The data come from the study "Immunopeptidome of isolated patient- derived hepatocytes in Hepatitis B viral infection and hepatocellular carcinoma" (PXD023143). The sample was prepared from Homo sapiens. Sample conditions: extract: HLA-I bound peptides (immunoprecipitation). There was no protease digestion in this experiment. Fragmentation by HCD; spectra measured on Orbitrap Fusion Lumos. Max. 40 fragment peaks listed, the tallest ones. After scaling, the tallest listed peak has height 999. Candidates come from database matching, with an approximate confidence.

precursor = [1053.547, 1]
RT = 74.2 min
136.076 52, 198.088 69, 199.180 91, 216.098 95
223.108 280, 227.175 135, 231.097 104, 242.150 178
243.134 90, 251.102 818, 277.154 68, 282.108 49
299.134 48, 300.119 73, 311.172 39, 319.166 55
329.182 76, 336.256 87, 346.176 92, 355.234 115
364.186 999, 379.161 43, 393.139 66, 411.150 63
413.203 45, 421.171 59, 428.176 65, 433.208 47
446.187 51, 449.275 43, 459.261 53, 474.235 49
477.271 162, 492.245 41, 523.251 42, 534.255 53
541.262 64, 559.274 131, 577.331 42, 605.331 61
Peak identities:
136.076 → Y immonium
198.088 → internal QS-H2O
199.180 → internal LL-CO
216.098 → internal QS
223.108 → a(2)
227.175 → internal LL
231.097 → internal TE
242.150 → internal LQ
243.134 → y(2)-H2O
251.102 → b(2)
277.154 → internal YL
311.172 → internal LQS-H2O
329.182 → internal LQS
355.234 → internal LLQ
364.186 → b(3)
446.187 → internal QSTE
449.275 → a(4)
459.261 → b(4)-H2O
477.271 → b(4)
559.274 → y(5)-H2O
577.331 → a(5)
605.331 → b(5)
Candidate: SYLLQSTEL (high, 95%)
Modifications: none; Chemical formula: C47H76N10O17; Calculated monoisotopic mass: 1052.5390 Da; Bond coverage: 4 of 8; Species: Homo sapiens